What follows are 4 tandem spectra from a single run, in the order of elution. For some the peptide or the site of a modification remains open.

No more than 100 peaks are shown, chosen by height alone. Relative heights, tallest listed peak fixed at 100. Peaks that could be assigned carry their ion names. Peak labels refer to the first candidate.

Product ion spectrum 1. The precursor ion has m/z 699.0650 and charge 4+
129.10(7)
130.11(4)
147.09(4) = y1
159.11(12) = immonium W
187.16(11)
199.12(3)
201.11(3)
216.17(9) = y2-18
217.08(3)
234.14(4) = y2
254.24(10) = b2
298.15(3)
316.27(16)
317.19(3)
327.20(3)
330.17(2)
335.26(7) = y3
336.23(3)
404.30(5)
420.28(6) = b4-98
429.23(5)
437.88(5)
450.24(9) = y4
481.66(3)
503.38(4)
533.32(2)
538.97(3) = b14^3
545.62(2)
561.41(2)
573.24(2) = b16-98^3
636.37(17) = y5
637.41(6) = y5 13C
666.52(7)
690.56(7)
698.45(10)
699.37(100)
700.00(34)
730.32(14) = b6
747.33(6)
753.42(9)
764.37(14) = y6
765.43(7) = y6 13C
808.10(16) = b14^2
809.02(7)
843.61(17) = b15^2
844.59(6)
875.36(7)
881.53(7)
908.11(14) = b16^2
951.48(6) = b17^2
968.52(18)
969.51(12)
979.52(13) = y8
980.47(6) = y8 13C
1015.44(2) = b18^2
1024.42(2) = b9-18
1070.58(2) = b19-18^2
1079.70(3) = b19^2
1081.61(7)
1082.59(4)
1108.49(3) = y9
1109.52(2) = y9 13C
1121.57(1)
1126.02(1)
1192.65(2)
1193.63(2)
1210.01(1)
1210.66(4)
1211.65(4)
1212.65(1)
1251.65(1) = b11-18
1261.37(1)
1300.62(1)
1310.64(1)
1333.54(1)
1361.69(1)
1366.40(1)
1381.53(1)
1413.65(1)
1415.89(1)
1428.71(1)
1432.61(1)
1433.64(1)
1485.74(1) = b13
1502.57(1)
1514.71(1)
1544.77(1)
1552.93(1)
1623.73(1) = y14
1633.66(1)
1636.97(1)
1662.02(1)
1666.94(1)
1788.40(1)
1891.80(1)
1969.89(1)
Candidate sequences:
  RPPS(+79.97)PDPNTKVSEEAESQQWDTSK, 0.95
Order not fixed by the main ion series: R1-P2, P3-D6, P7-K10, V11-E13

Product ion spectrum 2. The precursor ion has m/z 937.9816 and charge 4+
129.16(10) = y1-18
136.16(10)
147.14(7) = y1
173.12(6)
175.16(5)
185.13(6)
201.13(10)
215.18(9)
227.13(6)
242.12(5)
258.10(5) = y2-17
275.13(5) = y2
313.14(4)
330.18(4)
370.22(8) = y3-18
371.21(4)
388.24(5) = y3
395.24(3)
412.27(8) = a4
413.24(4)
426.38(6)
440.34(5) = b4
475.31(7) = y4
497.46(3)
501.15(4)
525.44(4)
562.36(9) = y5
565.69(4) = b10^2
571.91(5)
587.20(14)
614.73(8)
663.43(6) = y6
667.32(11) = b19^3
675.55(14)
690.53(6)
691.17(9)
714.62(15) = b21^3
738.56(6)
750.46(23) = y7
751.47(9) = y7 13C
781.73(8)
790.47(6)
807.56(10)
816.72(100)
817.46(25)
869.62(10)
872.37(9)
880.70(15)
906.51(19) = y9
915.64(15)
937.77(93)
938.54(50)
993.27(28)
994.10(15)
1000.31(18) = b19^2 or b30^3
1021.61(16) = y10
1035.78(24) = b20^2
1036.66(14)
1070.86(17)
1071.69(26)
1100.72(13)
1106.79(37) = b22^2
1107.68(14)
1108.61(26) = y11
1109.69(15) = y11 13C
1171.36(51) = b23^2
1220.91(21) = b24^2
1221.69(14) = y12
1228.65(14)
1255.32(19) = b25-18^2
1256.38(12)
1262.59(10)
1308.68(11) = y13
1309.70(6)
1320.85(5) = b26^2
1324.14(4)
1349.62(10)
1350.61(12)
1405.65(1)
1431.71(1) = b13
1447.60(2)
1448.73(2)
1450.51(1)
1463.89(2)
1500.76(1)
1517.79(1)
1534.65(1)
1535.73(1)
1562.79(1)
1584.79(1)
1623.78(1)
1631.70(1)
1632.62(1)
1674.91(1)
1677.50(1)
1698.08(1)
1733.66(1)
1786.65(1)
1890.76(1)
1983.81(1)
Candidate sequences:
  LPTKPETSFEEGDGRAILGAAAEVSLSDGVSTSSLQK at M+1, 0.98
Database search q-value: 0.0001
Order not fixed by the main ion series: L1-K4, P5-E10, E11-D13, G14-G19, G29-V30

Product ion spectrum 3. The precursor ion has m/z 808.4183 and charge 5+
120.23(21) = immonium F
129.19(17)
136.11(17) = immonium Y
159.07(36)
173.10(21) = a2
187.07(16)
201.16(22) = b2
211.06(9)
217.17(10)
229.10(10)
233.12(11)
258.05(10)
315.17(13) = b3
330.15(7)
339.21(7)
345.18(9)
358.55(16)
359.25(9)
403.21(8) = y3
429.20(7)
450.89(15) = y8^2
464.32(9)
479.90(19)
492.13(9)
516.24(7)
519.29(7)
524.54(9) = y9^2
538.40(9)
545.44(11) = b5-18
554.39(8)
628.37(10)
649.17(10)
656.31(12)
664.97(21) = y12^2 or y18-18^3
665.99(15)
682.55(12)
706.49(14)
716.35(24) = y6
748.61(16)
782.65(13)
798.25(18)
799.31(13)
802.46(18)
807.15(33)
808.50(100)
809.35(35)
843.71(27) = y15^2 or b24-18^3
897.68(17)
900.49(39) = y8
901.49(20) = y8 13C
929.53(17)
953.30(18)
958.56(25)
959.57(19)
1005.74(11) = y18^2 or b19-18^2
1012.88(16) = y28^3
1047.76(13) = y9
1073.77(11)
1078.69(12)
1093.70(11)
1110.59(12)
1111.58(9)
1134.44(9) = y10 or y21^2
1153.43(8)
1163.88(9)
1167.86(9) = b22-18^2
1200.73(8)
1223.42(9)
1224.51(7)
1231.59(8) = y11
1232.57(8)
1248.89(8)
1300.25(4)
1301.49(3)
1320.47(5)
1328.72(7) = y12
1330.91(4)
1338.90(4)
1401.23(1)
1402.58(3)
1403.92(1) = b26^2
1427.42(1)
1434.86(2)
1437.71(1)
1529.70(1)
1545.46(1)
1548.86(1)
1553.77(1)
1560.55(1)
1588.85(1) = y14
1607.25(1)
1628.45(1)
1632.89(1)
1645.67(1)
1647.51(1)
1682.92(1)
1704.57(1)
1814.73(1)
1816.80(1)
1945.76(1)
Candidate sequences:
  SLNFTEIPVPLHDGHITGVPKVPPYPPSFPSPSEPMR at M+1, 0.90
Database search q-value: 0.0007
Order not fixed by the main ion series: S1-L2, F4-V9, P10-P23, P24-Y25, P27-S28, P30-S31, P32-E34, P35-R37

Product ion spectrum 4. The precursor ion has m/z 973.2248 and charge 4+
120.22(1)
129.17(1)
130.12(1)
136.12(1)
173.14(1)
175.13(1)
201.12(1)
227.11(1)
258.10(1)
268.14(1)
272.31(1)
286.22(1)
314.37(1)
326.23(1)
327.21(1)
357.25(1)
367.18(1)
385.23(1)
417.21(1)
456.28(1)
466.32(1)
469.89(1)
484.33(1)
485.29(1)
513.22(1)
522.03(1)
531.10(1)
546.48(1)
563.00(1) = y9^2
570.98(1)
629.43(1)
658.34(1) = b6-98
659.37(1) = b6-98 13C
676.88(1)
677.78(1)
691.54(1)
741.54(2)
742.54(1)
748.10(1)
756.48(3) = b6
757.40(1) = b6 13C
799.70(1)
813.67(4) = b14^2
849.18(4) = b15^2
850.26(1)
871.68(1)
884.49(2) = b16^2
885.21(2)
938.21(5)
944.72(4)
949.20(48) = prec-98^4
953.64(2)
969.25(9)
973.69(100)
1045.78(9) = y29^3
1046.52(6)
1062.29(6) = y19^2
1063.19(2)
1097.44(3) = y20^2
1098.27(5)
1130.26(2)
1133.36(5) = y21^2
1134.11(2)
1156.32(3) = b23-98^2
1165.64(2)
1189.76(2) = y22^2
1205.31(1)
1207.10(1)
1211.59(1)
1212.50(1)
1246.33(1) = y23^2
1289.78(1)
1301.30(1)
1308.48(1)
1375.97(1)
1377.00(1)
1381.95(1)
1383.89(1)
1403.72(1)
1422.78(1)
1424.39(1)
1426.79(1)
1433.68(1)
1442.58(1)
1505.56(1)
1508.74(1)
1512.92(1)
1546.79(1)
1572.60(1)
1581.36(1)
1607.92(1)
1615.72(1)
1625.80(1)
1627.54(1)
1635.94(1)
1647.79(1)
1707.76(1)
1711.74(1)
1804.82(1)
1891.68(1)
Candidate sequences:
  RTSS(+79.97)EDLRDATSLLAAGEGGLLDEVEPLRPDELER, 0.45
  RTS(+79.97)SEDLRDATSLLAAGEGGLLDEVEPLRPDELER, 0.45
The site of the modification is ambiguous.

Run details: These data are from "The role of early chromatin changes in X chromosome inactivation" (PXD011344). The sample comes from Mus musculus. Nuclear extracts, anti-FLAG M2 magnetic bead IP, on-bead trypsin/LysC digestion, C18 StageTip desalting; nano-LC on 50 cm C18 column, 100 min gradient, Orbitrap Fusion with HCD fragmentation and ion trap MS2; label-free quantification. Recorded for this sample: strain: TX1072 female embryonic stem cell line or derived clone; material: embryonic stem cell nuclear extract; extract: anti-FLAG immunoprecipitation, on-bead digest. enzyme=trypsin. Instrument and fragmentation method: Orbitrap Fusion, HCD. Fragment masses are of low resolution, good to about 0.5 m/z.